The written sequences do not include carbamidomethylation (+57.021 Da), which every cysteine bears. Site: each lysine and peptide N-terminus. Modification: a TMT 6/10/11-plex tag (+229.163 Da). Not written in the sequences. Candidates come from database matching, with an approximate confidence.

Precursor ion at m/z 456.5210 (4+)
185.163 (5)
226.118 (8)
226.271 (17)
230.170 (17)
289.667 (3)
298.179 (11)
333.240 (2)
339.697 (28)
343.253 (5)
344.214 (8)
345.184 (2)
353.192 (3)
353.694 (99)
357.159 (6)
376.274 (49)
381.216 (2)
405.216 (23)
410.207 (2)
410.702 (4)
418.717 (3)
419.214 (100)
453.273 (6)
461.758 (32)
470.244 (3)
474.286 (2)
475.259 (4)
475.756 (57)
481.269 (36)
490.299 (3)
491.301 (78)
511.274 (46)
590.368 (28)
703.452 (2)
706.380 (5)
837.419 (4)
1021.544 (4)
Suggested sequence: NHPQMIAVLVDK, secure, 99%
Theoretical neutral mass: 1822.0541 Da
Error: +0.5 ppm
Intensity explained: 80%
Backbone bonds with an ion: 11 of 11
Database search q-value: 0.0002
Protein's organism: Homo sapiens
Observed mass: 1822.055 Da
Stretches of unproven order: none
Interpreted peaks:
226.118,int PQ
230.170,whole tag
289.667,b3^2+
344.214,b1
345.184,b4-NH3^2+
353.694,b4^2+
357.159,int PQM
376.274,y1
410.207,b5-H2O^2+
410.702,b5-NH3^2+
419.214,b5^2+
453.273,a2
470.244,int PQMI
475.756,b6^2+
481.269,b2
491.301,y2
511.274,b7^2+
590.368,y3
703.452,y4
706.380,b4
837.419,b5
1021.544,b7

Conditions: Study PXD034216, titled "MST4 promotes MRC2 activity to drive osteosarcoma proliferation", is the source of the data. The sample derives from Homo sapiens. Conditions of this sample: strain: SaOS-2; material: osteosarcoma cells; tmt mix: MST4 overexpression and empty vector control, three replicates each. Cleavage enzyme: trypsin. The instrument was Orbitrap Fusion, and the fragmentation method was HCD.